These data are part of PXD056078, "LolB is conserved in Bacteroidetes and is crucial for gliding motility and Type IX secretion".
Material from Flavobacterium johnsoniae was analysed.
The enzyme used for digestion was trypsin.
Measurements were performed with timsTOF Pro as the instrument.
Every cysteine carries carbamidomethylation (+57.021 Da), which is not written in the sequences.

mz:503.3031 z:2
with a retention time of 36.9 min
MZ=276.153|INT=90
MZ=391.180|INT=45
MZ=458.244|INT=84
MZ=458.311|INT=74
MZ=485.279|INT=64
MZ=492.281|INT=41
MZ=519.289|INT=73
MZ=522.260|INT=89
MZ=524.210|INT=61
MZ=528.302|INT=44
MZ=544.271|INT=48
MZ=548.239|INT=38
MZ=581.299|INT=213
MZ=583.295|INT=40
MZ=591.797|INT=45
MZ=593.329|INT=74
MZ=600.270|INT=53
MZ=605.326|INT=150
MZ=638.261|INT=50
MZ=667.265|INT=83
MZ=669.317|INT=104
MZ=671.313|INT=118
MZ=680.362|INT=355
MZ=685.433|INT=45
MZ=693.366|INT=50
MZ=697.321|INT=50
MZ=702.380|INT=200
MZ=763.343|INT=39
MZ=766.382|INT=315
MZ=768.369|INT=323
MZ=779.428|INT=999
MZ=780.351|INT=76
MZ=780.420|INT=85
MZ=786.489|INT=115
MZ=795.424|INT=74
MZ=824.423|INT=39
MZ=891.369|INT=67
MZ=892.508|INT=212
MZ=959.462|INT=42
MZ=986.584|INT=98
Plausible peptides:
- IIVVTFGEK, probability 0.99
Elemental formula: C48H80N10O13; Bonds covered: 5 of 8; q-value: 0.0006; Protein's organism: Flavobacterium johnsoniae; Neutral mass: 1004.592 Da; Residues whose order the peaks leave open: T5-G7, E8-K9
What each peak is: {"779.428": "y7", "680.362": "y6", "581.299": "y5", "892.508": "y8", "276.153": "y2"}